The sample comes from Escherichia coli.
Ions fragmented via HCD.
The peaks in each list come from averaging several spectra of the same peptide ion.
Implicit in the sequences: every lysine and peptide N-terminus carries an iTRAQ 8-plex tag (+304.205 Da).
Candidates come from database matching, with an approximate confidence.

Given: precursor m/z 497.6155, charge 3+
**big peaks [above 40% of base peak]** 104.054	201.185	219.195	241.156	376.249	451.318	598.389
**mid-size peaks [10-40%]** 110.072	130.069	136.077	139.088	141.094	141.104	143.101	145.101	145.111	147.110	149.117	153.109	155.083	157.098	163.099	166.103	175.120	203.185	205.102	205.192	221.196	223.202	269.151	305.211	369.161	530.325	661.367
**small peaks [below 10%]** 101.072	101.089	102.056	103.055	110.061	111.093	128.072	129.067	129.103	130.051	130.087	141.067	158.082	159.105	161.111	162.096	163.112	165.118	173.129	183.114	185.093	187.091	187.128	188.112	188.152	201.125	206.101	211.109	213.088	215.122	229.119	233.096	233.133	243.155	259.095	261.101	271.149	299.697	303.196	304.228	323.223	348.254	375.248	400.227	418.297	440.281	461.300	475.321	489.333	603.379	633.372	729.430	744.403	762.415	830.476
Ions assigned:
104.054	M immonium
299.697	y2++
305.211	tag ion
348.254	a1
376.249	b1
451.318	y1
530.325	b3
598.389	y2
633.372	a4
661.367	b4
729.430	y3
744.403	b5-H2O
762.415	b5
830.476	y4
Candidate: APGMTMFK (99%)
Modifications: only the fixed ones
Calculated mass: 1489.8247 Da
Cleavages seen: 6 of 7
Protein: Cytochrome bo(3) ubiquinol oxidase subunit 1 (cyoB, P0ABI8)
Location: 217-224
Organism: Escherichia coli
Order not fixed by the main ion series: P2-G3